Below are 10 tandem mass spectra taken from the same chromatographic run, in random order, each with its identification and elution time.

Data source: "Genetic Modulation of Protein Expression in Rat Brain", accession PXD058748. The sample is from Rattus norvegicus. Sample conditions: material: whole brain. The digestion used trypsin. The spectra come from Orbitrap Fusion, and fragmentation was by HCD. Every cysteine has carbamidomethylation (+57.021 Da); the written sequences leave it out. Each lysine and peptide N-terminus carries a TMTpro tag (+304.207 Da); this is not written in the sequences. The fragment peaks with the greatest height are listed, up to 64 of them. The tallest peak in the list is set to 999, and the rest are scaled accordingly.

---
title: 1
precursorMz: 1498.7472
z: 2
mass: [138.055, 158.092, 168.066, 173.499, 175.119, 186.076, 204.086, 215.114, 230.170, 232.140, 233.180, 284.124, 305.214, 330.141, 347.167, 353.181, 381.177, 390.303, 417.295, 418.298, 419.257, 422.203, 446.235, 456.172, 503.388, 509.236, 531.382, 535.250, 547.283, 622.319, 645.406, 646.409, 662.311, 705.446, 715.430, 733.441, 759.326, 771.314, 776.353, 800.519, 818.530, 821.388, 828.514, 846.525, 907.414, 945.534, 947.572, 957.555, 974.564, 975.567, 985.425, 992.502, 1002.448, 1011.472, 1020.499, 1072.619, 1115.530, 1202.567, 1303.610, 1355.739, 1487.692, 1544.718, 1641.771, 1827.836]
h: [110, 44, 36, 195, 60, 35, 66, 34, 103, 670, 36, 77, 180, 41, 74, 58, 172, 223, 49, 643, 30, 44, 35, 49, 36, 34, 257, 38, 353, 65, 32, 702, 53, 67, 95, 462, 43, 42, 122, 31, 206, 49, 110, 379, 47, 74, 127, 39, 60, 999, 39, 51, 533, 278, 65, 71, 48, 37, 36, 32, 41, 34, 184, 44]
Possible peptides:
* LLDSLEPPGEPGPSTSIPENDTVDGR (99%)
Marked peaks:
| m/z | ion |
|---|---|
| 175.119 | y1 |
| 232.140 | y2 |
| 347.167 | y3 |
| 446.235 | y4 |
| 547.283 | y5 |
| 662.311 | y6 |
| 776.353 | y7 |
| 1002.448 | y9 |
| 1115.530 | y10 |
| 1202.567 | y11 |
| 1303.610 | y12 |
| 1487.692 | y14 |
| 1544.718 | y15 |
| 1641.771 | y16 |
| 821.388 | y16^2+ |
| 1827.836 | y18 |
| 1011.472 | y20^2+ |
| 418.298 | b1 |
| 531.382 | b2 |
| 646.409 | b3 |
| 733.441 | b4 |
| 846.525 | b5 |
| 975.567 | b6 |
| 1072.619 | b7 |
| 1355.739 | b10 |
| 158.092 | y1-NH3 |
| 215.114 | y2-NH3 |
| 330.141 | y3-NH3 |
| 759.326 | y7-NH3 |
| 985.425 | y9-NH3 |
| 715.430 | b4-H2O |
| 828.514 | b5-H2O |
| 957.555 | b6-H2O |
| 390.303 | a1 |
| 503.388 | a2 |
| 705.446 | a4 |
| 818.530 | a5 |
| 947.572 | a6 |
| 284.124 | int PGE |
| 381.177 | int EPPG |
| 456.172 | int PEND |
| 535.250 | int PPGEPG |
| 305.214 | whole tag |
tR = 88.0 min

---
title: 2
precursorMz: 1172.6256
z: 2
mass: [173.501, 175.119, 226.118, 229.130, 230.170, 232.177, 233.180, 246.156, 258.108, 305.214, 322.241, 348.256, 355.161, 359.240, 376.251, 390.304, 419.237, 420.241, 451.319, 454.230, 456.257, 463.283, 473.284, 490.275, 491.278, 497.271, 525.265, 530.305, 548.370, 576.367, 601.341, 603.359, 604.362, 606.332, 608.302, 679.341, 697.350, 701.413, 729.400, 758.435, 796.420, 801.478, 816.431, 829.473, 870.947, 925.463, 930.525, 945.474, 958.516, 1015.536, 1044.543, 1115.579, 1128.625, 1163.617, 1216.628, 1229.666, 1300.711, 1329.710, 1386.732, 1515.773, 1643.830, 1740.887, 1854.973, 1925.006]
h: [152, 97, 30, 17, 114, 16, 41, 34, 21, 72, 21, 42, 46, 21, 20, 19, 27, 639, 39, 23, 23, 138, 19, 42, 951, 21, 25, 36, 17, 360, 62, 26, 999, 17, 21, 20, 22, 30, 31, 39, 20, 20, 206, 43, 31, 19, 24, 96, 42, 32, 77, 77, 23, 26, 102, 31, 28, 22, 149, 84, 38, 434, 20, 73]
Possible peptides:
* DALPGAEGLTAVESQAGNLAR (99%)
Marked peaks:
| m/z | ion |
|---|---|
| 175.119 | y1 |
| 246.156 | y2 |
| 359.240 | y3 |
| 473.284 | y4 |
| 530.305 | y5 |
| 601.341 | y6 |
| 729.400 | y7 |
| 816.431 | y8 |
| 945.474 | y9 |
| 1044.543 | y10 |
| 1115.579 | y11 |
| 1216.628 | y12 |
| 1329.710 | y13 |
| 1386.732 | y14 |
| 1515.773 | y15 |
| 1643.830 | y17 |
| 1740.887 | y18 |
| 870.947 | y18^2+ |
| 1925.006 | y20 |
| 420.241 | b1 |
| 491.278 | b2 |
| 604.362 | b3 |
| 701.413 | b4 |
| 758.435 | b5 |
| 829.473 | b6 |
| 958.516 | b7 |
| 1015.536 | b8 |
| 1128.625 | b9 |
| 1229.666 | b10 |
| 1300.711 | b11 |
| 229.130 | y2-NH3 |
| 456.257 | y4-NH3 |
| 463.283 | a2 |
| 576.367 | a3 |
| 801.478 | a6 |
| 930.525 | a7 |
| 1163.617 | precursor-H2O^2+ |
| 226.118 | int PGA |
| 258.108 | int GAE |
| 355.161 | int PGAE |
| 525.265 | int PGAEGL |
| 305.214 | whole tag |
tR = 87.4 min

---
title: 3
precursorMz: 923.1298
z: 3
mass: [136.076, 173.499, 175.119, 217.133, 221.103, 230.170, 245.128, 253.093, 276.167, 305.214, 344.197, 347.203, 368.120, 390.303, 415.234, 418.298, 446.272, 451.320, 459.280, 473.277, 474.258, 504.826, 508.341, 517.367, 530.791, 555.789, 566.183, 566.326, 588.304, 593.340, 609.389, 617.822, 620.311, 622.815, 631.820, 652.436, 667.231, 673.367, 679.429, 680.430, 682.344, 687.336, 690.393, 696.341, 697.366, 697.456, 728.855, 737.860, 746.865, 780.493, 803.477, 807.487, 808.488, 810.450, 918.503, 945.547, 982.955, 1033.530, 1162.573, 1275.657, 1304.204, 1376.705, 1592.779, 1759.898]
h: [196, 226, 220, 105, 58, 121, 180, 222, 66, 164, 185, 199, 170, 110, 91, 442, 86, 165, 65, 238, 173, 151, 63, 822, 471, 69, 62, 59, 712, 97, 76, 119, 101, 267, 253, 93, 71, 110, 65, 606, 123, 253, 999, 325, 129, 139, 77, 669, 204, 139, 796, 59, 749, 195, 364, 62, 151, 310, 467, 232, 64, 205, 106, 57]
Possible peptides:
* LVYQHDDSETIEDDIPFVATR (99%)
Marked peaks:
| m/z | ion |
|---|---|
| 175.119 | y1 |
| 276.167 | y2 |
| 347.203 | y3 |
| 446.272 | y4 |
| 593.340 | y5 |
| 690.393 | y6 |
| 803.477 | y7 |
| 918.503 | y8 |
| 1033.530 | y9 |
| 1162.573 | y10 |
| 1275.657 | y11 |
| 1376.705 | y12 |
| 1592.779 | y14 |
| 418.298 | b1 |
| 517.367 | b2 |
| 680.430 | b3 |
| 808.488 | b4 |
| 945.547 | b5 |
| 473.277 | b5^2+ |
| 530.791 | b6^2+ |
| 588.304 | b7^2+ |
| 631.820 | b8^2+ |
| 696.341 | b9^2+ |
| 746.865 | b10^2+ |
| 982.955 | b14^2+ |
| 673.367 | y6-NH3 |
| 622.815 | b8-H2O^2+ |
| 687.336 | b9-H2O^2+ |
| 737.860 | b10-H2O^2+ |
| 390.303 | a1 |
| 652.436 | a3 |
| 780.493 | a4 |
| 217.133 | int PF-CO |
| 245.128 | int PF |
| 253.093 | int HD |
| 344.197 | int PFV |
| 368.120 | int HDD |
| 415.234 | int PFVA |
| 136.076 | Y immonium |
| 305.214 | whole tag |
tR = 87.7 min

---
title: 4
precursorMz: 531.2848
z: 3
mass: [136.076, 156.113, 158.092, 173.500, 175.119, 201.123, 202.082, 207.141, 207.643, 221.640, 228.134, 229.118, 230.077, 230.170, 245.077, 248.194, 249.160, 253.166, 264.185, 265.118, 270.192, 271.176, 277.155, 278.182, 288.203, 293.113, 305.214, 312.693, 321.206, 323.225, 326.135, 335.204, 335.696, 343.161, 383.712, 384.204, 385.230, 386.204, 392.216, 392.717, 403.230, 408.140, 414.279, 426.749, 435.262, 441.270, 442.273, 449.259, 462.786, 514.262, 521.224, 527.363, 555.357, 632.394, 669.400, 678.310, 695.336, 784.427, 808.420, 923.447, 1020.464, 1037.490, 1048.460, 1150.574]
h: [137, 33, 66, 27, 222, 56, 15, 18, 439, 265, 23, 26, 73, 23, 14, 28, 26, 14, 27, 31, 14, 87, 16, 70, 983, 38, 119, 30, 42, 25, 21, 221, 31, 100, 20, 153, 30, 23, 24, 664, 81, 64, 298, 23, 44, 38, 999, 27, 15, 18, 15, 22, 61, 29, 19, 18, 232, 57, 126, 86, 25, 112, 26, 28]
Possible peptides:
* HINDLYEDLR (99%)
Marked peaks:
| m/z | ion |
|---|---|
| 175.119 | y1 |
| 288.203 | y2 |
| 403.230 | y3 |
| 695.336 | y5 |
| 808.420 | y6 |
| 923.447 | y7 |
| 1037.490 | y8 |
| 1150.574 | y9 |
| 442.273 | b1 |
| 221.640 | b1^2+ |
| 555.357 | b2 |
| 278.182 | b2^2+ |
| 669.400 | b3 |
| 335.204 | b3^2+ |
| 784.427 | b4 |
| 392.717 | b4^2+ |
| 449.259 | b5^2+ |
| 158.092 | y1-NH3 |
| 270.192 | y2-H2O |
| 271.176 | y2-NH3 |
| 386.204 | y3-NH3 |
| 514.262 | y4-H2O |
| 678.310 | y5-NH3 |
| 1020.464 | y8-NH3 |
| 383.712 | b4-H2O^2+ |
| 384.204 | b4-NH3^2+ |
| 414.279 | a1 |
| 527.363 | a2 |
| 201.123 | int DL-CO |
| 202.082 | int ND-CO |
| 228.134 | int IN |
| 229.118 | int DL |
| 230.077 | int ND |
| 245.077 | int ED |
| 249.160 | int LY-CO |
| 265.118 | int YE-CO |
| 277.155 | int LY |
| 293.113 | int YE |
| 343.161 | int IND |
| 408.140 | int YED |
| 521.224 | int DLYE |
| 136.076 | Y immonium |
| 305.214 | whole tag |
tR = 53.8 min

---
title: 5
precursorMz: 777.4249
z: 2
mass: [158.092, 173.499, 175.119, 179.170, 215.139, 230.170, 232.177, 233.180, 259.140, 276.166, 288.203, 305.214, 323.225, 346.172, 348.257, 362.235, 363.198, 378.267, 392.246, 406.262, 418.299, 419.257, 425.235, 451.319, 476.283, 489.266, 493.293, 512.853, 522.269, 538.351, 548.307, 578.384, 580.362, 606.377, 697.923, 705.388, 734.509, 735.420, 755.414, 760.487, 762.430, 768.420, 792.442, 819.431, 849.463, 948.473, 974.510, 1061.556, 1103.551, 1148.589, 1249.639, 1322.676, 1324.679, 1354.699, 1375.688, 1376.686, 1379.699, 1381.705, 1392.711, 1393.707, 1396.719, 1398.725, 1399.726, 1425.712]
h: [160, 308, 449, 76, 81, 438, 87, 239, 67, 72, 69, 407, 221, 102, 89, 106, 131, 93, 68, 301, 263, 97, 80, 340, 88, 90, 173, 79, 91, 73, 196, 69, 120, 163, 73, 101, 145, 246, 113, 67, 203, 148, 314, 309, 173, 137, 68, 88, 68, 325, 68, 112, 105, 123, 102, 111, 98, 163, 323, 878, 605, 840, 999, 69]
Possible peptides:
* TSLENQTLSTR (99%)
Marked peaks:
| m/z | ion |
|---|---|
| 175.119 | y1 |
| 276.166 | y2 |
| 363.198 | y3 |
| 476.283 | y4 |
| 705.388 | y6 |
| 819.431 | y7 |
| 948.473 | y8 |
| 1061.556 | y9 |
| 1148.589 | y10 |
| 406.262 | b1 |
| 493.293 | b2 |
| 606.377 | b3 |
| 735.420 | b4 |
| 849.463 | b5 |
| 158.092 | y1-NH3 |
| 259.140 | y2-NH3 |
| 346.172 | y3-NH3 |
| 378.267 | a1 |
| 578.384 | a3 |
| 768.420 | precursor-H2O^2+ |
| 305.214 | whole tag |
tR = 28.7 min

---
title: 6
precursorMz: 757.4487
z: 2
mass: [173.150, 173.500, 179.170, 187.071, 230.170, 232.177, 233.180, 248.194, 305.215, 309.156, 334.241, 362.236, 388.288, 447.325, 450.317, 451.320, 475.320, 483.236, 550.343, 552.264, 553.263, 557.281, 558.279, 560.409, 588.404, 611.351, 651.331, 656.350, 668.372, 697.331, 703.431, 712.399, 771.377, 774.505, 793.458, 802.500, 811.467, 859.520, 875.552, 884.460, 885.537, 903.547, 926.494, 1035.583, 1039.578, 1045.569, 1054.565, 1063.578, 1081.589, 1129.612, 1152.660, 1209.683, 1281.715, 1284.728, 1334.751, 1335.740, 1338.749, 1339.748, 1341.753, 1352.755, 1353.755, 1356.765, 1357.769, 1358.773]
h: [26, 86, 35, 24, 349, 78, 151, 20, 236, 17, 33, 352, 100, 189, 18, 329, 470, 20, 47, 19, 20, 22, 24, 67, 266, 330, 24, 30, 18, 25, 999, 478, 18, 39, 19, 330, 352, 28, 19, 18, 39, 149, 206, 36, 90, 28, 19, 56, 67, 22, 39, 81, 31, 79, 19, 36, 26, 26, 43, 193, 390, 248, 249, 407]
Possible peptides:
* GLLDVTCK (99%)
Marked peaks:
| m/z | ion |
|---|---|
| 451.320 | y1 |
| 611.351 | y2 |
| 712.399 | y3 |
| 811.467 | y4 |
| 926.494 | y5 |
| 1039.578 | y6 |
| 1152.660 | y7 |
| 362.236 | b1 |
| 475.320 | b2 |
| 588.404 | b3 |
| 703.431 | b4 |
| 802.500 | b5 |
| 903.547 | b6 |
| 1063.578 | b7 |
| 793.458 | y4-H2O |
| 885.537 | b6-H2O |
| 1045.569 | b7-H2O |
| 334.241 | a1 |
| 447.325 | a2 |
| 560.409 | a3 |
| 774.505 | a5 |
| 875.552 | a6 |
| 1035.583 | a7 |
| 305.215 | whole tag |
tR = 61.8 min

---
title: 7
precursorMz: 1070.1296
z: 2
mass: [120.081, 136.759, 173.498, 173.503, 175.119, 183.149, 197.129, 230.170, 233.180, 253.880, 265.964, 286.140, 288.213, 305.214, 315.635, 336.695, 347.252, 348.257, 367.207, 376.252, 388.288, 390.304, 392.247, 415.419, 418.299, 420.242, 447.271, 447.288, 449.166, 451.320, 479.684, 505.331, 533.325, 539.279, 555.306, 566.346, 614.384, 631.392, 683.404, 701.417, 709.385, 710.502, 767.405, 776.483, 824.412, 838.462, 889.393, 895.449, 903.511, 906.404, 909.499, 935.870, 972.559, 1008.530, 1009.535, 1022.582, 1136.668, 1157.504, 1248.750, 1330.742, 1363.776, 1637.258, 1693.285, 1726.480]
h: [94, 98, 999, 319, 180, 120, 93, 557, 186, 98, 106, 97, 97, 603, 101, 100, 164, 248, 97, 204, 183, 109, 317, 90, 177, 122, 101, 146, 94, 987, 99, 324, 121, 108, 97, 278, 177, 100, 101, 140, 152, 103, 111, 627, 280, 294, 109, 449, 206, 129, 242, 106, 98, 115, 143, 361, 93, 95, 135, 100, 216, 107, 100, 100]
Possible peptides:
* SIFGEALLIDPLDK (99%)
Marked peaks:
| m/z | ion |
|---|---|
| 451.320 | y1 |
| 566.346 | y2 |
| 776.483 | y4 |
| 392.247 | b1 |
| 505.331 | b2 |
| 838.462 | b5 |
| 909.499 | b6 |
| 1022.582 | b7 |
| 1248.750 | b9 |
| 1363.776 | b10 |
| 120.081 | F immonium |
| 305.214 | whole tag |
tR = 98.4 min

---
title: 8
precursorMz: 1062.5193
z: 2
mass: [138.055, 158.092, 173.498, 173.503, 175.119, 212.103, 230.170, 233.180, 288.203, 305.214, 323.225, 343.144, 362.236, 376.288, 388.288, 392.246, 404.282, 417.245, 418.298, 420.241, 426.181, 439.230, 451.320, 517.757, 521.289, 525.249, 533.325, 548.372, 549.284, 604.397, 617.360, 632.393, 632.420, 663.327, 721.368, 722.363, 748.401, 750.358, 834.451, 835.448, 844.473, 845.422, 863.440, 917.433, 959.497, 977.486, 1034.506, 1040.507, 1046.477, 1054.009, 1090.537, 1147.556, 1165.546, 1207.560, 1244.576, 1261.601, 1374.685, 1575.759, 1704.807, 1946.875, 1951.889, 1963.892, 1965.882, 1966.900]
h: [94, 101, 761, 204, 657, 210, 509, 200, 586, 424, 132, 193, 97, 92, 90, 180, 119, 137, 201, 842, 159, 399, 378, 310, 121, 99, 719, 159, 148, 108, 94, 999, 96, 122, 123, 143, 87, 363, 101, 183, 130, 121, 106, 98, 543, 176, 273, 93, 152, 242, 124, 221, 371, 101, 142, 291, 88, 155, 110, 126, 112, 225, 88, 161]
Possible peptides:
* DENSINGMPNMTVELR (99%)
Marked peaks:
| m/z | ion |
|---|---|
| 175.119 | y1 |
| 288.203 | y2 |
| 417.245 | y3 |
| 617.360 | y5 |
| 748.401 | y6 |
| 959.497 | y8 |
| 1090.537 | y9 |
| 1147.556 | y10 |
| 1261.601 | y11 |
| 1374.685 | y12 |
| 1575.759 | y14 |
| 1704.807 | y15 |
| 420.241 | b1 |
| 549.284 | b2 |
| 663.327 | b3 |
| 750.358 | b4 |
| 863.440 | b5 |
| 977.486 | b6 |
| 1034.506 | b7 |
| 1165.546 | b8 |
| 158.092 | y1-NH3 |
| 722.363 | y13-H2O^2+ |
| 392.246 | a1 |
| 521.289 | a2 |
| 835.448 | a5 |
| 1054.009 | precursor-NH3^2+ |
| 212.103 | int PN |
| 343.144 | int MPN |
| 305.214 | whole tag |
tR = 69.2 min

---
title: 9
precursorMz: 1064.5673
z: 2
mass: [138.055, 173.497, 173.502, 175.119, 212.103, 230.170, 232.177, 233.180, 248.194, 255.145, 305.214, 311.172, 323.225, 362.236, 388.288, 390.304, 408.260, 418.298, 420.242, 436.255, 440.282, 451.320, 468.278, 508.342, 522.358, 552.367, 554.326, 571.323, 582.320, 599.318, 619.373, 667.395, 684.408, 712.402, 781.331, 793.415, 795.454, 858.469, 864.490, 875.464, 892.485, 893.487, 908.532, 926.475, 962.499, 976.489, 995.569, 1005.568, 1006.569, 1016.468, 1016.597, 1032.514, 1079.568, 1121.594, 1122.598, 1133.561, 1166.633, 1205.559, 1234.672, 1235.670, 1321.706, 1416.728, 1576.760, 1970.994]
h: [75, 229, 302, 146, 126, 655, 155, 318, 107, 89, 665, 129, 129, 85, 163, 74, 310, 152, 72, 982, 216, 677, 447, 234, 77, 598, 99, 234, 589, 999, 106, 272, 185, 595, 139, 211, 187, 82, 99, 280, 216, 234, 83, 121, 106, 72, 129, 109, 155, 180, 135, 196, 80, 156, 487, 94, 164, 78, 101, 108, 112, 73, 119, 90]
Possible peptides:
* MYIYSGNSLQDTK (99%)
Marked peaks:
| m/z | ion |
|---|---|
| 451.320 | y1 |
| 552.367 | y2 |
| 667.395 | y3 |
| 795.454 | y4 |
| 908.532 | y5 |
| 995.569 | y6 |
| 1166.633 | y8 |
| 1416.728 | y10 |
| 436.255 | b1 |
| 599.318 | b2 |
| 712.402 | b3 |
| 875.464 | b4 |
| 962.499 | b5 |
| 1133.561 | b7 |
| 1576.760 | b11 |
| 408.260 | a1 |
| 571.323 | a2 |
| 684.408 | a3 |
| 305.214 | whole tag |
tR = 62.7 min

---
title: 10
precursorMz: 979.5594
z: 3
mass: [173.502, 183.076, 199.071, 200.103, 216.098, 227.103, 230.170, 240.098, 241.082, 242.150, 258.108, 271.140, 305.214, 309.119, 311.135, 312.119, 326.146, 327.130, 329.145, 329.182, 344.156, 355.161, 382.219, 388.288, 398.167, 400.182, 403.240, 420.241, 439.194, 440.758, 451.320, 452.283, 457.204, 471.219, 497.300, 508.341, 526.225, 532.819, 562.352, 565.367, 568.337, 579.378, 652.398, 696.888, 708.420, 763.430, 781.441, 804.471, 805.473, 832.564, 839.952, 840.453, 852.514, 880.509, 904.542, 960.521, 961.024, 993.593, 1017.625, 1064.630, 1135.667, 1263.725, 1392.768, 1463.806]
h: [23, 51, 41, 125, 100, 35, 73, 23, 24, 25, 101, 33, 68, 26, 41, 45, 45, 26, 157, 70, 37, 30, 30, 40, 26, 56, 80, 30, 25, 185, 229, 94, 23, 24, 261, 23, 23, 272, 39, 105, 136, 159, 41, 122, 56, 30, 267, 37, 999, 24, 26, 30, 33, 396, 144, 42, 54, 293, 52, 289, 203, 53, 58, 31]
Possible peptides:
* FLSEVLAAQEAQSQLLVPEQK (99%)
Marked peaks:
| m/z | ion |
|---|---|
| 451.320 | y1 |
| 579.378 | y2 |
| 708.420 | y3 |
| 805.473 | y4 |
| 403.240 | y4^2+ |
| 904.542 | y5 |
| 1017.625 | y6 |
| 452.283 | b1 |
| 565.367 | b2 |
| 652.398 | b3 |
| 781.441 | b4 |
| 880.509 | b5 |
| 993.593 | b6 |
| 1064.630 | b7 |
| 1135.667 | b8 |
| 1263.725 | b9 |
| 1392.768 | b10 |
| 1463.806 | b11 |
| 562.352 | y2-NH3 |
| 763.430 | b4-H2O |
| 852.514 | a5 |
| 200.103 | int AQ |
| 216.098 | int QS |
| 227.103 | int PE |
| 240.098 | int QE-H2O |
| 242.150 | int QL |
| 258.108 | int QE |
| 271.140 | int AAQ |
| 311.135 | int AQE-H2O |
| 326.146 | int QSQ-H2O |
| 329.145 | int AQE |
| 329.182 | int SQL |
| 344.156 | int QSQ |
| 355.161 | int PEQ |
| 400.182 | int AAQE |
| 457.204 | int QEAQ |
| 305.214 | whole tag |
tR = 97.4 min